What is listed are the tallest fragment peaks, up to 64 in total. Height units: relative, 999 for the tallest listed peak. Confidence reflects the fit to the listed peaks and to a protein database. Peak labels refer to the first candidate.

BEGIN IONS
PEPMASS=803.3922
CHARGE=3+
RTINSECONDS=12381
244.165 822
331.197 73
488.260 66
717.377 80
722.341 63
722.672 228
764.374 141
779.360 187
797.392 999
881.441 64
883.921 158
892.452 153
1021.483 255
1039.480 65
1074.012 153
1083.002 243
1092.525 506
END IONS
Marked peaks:
- 244.165: y2+
- 331.197: y3+
- 764.374: y14++
- 797.392: precursor-H2O+++
- 881.441: b7+
- 883.921: b15++
- 1039.480: b18++
- 1074.012: b19-H2O++
- 1083.002: b19++
Best hit: (pyro)-QRELLEELRDSLEGDSSHSPK - 0.60
Measured neutral mass: 2407.155 Da

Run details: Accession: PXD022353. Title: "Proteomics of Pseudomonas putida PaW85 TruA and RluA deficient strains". Biological source: Pseudomonas putida KT2440. Proteins were subjected to digestion with trypsin. The spectra were recorded on LTQ Orbitrap XL.